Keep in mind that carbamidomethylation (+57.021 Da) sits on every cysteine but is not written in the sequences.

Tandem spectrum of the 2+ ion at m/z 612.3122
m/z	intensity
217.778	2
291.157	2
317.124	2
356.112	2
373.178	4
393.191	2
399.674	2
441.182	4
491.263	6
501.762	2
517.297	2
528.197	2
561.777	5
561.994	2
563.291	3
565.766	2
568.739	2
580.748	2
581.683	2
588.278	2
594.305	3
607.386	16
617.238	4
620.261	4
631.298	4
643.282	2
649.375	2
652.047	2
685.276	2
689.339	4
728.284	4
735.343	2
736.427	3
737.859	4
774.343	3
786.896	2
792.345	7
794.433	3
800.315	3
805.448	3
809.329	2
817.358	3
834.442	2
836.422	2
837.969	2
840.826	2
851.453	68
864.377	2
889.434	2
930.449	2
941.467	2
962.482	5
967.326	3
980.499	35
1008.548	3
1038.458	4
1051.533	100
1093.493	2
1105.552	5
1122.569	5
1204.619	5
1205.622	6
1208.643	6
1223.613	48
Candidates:
1. TAAEN[Deamidated]EFVTLK (prob. 99%)
Modified residues: deamidation on N5
Theoretical neutral mass: 1222.6081 Da
Mass error: +1.4 ppm
Intensity explained: 67%
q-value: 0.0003
Observed mass: 1222.610 Da
Order taken from the database: F7-K11
Peak identities:
* 373.178 = b_4
* 561.777 = y_10++
* 607.386 = y_5
* 617.238 = b_6
* 736.427 = y_6
* 851.453 = y_7
* 962.482 = y_8-H2O
* 980.499 = y_8
* 1051.533 = y_9
* 1105.552 = y_10-NH3
* 1122.569 = y_10
* 1223.613 = precursor

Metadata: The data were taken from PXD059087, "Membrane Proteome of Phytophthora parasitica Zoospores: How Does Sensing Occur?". The sample comes from Phytophthora nicotianae. Recorded for this sample: material: zoospore cell body membrane fraction; time: zoospore stage; medium: V8 liquid medium, then 2% water agar for 7 days, zoospores released in water; extract: membrane-enriched (Mem-PER), SDS-PAGE gel band in-gel tryptic digest. Proteins were proteolysed with trypsin. What were the spectra measured on? timsTOF Pro.